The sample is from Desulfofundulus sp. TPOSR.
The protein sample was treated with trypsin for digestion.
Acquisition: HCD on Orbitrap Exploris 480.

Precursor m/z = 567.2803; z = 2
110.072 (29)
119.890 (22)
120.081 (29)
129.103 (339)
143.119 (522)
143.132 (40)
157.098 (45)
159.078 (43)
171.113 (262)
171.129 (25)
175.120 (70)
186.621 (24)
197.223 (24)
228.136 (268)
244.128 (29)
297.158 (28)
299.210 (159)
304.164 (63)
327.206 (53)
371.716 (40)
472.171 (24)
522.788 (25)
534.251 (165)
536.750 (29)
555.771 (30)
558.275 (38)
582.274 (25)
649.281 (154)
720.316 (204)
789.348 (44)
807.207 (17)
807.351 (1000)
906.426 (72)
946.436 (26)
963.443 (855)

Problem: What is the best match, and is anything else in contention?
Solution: AVGVSADTEER - almost certain

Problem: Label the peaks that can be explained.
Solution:
129.103	VG-CO internal
143.119	a2
157.098	VG internal
159.078	SA internal
171.113	b2
175.120	y1
228.136	b3
299.210	a4
304.164	y2
327.206	b4
534.251	y4
558.275	p-H2O²⁺
649.281	y5
720.316	y6
789.348	y7-H2O
807.351	y7
906.426	y8
963.443	y9

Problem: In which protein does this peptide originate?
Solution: Inosine-5'-monophosphate dehydrogenase (guaB, A0A1M6CIL3, Desulfofundulus thermosubterraneus), residues 224 to 234.

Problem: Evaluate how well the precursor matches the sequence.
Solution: m/z (calc) = 567.2753; error = +8.8 ppm.